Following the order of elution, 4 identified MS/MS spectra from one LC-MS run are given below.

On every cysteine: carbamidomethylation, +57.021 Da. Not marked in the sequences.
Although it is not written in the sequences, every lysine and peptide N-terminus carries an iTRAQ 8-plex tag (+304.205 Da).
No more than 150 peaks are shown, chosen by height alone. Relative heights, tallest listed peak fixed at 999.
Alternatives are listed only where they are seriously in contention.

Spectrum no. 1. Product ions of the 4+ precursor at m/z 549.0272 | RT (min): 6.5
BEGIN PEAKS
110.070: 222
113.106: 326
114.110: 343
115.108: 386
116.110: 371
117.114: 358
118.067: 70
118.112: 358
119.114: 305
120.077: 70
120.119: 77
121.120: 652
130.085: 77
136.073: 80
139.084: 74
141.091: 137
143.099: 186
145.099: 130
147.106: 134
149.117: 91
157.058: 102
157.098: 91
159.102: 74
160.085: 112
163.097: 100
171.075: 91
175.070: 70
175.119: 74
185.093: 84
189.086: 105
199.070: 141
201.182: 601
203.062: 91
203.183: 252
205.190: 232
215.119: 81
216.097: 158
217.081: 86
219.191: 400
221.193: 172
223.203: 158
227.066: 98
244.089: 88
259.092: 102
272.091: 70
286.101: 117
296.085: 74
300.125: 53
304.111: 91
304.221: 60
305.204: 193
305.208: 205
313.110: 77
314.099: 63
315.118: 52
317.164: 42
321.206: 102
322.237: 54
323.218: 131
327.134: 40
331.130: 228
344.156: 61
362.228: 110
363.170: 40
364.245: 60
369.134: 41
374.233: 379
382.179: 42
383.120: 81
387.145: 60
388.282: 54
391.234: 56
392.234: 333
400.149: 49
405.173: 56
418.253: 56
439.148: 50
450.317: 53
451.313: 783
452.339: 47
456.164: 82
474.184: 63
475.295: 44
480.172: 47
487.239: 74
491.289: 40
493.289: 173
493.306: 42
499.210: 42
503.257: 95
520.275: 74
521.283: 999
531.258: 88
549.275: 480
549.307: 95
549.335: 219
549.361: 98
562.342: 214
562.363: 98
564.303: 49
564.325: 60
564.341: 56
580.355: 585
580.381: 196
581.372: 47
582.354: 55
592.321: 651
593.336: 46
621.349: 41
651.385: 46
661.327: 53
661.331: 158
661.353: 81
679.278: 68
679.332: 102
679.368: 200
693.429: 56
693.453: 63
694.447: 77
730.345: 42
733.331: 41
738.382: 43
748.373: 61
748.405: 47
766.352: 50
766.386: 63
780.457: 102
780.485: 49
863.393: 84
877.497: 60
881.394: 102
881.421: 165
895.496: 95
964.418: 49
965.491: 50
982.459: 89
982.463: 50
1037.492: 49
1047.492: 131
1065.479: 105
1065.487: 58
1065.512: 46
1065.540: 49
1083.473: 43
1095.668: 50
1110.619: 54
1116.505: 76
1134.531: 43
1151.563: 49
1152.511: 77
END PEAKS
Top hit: SEASSDTTSQDSLEK
Conf.: confident
Next best: none
Chemical formula: C75[13C]14H149N23[15N]2O38 | Bonds covered: 11 of 14 | Source protein: Lipoyl-binding domain-containing protein (Ahy_B10g102348, A0A444X1X5) | Order not shown by the fragments: S1-E2, T8-Q10
Assigned peaks: y1 451.31; y2 580.36; y3 693.45; y4 780.49; y5 895.50; b2 521.28; b3 592.32; b4 679.37; b5 766.39; b6 881.42; b7 982.46; y2-18 562.34; y5-18 877.50; b4-18 661.35; b5-18 748.37; b6-18 863.39; b8-18 1065.49; b9-18 1152.51; a1 364.25; a2 493.29; a3 564.33; internal SDT-18 286.10; internal SDT 304.11; tag reporter 113.11; tag reporter 114.11; tag reporter 115.11; tag reporter 116.11; tag reporter 117.11; tag reporter 118.11; tag reporter 119.11; tag reporter 120.12; tag reporter 121.12

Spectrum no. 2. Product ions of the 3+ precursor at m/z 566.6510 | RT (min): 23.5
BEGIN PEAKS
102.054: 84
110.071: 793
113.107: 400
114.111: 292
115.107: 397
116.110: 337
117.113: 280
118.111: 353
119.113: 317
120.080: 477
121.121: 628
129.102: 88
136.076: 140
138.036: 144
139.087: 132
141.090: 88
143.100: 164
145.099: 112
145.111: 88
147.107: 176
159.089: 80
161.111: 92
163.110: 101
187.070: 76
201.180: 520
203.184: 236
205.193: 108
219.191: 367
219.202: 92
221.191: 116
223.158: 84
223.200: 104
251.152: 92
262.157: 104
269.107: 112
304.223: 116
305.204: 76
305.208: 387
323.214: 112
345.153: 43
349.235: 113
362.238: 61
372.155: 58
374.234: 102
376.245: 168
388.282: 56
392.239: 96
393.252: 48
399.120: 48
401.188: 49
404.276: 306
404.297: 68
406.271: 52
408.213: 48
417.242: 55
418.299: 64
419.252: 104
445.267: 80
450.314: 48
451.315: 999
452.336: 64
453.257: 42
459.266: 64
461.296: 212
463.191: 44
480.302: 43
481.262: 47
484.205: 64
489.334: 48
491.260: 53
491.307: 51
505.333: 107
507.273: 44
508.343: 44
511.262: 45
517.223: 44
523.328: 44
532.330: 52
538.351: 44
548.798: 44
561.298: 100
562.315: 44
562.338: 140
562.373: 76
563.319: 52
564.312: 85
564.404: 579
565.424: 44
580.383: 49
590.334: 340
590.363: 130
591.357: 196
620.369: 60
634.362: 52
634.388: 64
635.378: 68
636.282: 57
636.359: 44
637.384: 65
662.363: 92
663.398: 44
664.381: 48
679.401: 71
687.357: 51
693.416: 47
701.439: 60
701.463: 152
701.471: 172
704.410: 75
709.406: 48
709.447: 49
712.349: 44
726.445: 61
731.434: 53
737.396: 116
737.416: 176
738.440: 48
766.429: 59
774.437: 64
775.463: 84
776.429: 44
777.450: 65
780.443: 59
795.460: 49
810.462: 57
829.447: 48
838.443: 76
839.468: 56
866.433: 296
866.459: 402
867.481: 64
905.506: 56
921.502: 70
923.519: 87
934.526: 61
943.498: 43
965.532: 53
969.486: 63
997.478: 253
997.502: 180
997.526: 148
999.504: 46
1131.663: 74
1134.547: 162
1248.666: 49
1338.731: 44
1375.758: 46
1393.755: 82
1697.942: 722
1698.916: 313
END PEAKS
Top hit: VGEFEMHLK
Conf.: confident
Next best: none
Chemical formula: C63[13C]14H124N18[15N]2O20S | Bonds covered: 8 of 8 | Order not shown by the fragments: none
Assigned peaks: y1 451.32; y2 564.40; y3 701.46; b1 404.28; b2 461.30; b3 590.33; b4 737.42; b5 866.46; b6 997.50; b7 1134.55; a3 562.34; prec 1697.94; Imm-E 102.05; Imm-H 110.07; tag reporter 113.11; tag reporter 114.11; tag reporter 115.11; tag reporter 116.11; tag reporter 117.11; tag reporter 118.11; tag reporter 119.11; tag reporter 121.12

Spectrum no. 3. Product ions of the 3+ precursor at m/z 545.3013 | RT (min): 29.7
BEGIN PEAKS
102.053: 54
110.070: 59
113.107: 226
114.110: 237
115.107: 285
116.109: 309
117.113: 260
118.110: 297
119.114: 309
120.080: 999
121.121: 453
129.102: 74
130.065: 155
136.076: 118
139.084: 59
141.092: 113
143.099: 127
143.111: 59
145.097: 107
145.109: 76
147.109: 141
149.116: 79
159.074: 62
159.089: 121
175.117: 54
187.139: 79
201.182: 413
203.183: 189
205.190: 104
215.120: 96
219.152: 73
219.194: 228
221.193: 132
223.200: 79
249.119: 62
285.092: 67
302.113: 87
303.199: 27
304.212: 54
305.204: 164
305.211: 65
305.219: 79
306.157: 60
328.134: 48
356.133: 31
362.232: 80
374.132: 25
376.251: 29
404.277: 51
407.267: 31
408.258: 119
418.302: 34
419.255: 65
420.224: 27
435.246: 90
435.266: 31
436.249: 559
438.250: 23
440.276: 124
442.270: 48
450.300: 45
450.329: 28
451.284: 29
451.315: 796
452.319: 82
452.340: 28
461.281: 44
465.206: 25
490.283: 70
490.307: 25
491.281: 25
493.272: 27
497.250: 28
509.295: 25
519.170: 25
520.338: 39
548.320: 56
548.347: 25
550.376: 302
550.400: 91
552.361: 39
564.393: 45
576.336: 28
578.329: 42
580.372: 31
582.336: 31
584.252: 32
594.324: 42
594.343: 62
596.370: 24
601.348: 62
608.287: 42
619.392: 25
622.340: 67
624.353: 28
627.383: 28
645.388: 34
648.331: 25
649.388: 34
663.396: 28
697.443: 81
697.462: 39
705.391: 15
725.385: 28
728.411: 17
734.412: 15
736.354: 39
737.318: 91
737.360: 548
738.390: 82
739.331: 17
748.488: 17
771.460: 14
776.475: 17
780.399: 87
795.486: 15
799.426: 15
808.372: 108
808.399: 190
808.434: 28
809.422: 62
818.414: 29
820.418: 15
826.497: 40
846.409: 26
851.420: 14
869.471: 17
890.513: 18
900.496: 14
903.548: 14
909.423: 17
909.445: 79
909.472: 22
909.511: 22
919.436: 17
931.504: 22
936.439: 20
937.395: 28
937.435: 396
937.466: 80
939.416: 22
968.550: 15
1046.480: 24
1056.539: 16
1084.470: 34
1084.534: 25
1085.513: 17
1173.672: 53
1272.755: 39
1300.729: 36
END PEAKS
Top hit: MWDAEFVK
Conf.: confident
Next best: none
Chemical formula: C62[13C]14H116N16[15N]2O19S | Bonds covered: 7 of 7 | Order not shown by the fragments: none
Assigned peaks: y1 451.32; y2 550.38; y3 697.46; y4 826.50; b1 436.25; b2 622.34; b3 737.36; b4 808.40; b5 937.44; b5-18 919.44; a1 408.26; a2 594.34; a4 780.40; a5 909.45; Imm-E 102.05; Imm-W 159.09; cleaved tag 305.21; tag reporter 113.11; tag reporter 114.11; tag reporter 115.11; tag reporter 116.11; tag reporter 117.11; tag reporter 118.11; tag reporter 119.11; tag reporter 121.12; y1 M+1 452.32

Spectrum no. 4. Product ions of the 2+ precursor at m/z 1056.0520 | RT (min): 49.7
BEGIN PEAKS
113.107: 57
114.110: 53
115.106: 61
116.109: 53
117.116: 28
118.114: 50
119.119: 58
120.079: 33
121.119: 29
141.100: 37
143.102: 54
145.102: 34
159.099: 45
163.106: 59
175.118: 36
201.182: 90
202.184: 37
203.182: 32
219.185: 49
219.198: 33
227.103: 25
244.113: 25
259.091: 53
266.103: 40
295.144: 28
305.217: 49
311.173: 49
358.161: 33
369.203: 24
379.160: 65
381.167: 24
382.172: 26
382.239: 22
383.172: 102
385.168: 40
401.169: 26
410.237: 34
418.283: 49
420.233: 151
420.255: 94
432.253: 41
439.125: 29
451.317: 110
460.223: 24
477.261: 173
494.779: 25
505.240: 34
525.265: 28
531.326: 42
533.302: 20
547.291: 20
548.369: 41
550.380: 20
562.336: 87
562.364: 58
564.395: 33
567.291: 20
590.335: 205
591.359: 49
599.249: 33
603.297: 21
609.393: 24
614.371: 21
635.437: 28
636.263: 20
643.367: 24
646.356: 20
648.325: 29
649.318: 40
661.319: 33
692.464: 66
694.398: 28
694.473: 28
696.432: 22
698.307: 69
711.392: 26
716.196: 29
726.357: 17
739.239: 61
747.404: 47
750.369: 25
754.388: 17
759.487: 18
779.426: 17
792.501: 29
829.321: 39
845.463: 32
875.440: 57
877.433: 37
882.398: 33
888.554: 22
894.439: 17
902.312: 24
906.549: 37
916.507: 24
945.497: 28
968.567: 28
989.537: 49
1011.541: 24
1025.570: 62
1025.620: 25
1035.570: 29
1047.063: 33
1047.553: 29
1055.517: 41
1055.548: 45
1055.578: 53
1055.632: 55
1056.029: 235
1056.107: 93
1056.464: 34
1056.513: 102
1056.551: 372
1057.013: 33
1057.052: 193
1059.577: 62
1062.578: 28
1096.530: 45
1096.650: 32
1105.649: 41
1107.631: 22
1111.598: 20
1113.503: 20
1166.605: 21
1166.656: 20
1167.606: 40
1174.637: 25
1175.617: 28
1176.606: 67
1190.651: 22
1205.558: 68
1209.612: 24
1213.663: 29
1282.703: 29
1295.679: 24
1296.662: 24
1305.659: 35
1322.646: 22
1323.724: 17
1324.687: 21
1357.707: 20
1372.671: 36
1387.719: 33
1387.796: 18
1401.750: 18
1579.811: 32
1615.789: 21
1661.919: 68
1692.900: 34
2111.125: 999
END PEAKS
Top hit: DGLPEEMEVLYVGSLR
Conf.: confident
Next best: none
Chemical formula: C86[13C]7H151N22[15N]O30S | Bonds covered: 11 of 15 | Order not shown by the fragments: P4-E5, V9-L10, G13-L15
Assigned peaks: y1 175.12; y4 432.25; y5 531.33; y6 694.40; y8 906.55; y9 1035.57; y10 1166.61; y11 1295.68; y11^2+ 648.33; b1 420.23; b2 477.26; b3 590.34; b6 945.50; b8 1205.56; prec-18^2+ 1047.06; tag reporter 113.11; tag reporter 114.11; tag reporter 115.11; tag reporter 116.11; tag reporter 117.12; tag reporter 118.11; tag reporter 119.12; tag reporter 121.12

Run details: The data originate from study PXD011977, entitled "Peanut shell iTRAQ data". Sample origin: Arachis hypogaea. Proteomic identification and quantitation of peanut shells under different treatment conditions. Samples were iTRAQ-labelled, pooled into two multiplexed sets, and each set was separated into high-pH reversed-phase fractions analysed by LC-MS/MS. Recorded for this sample: run type: fraction series; material: shell; extract: high-pH reversed-phase peptide fraction; itraq channels: mixed treatment conditions. The peptides result from digestion with trypsin. Source instrument: TripleTOF 5600.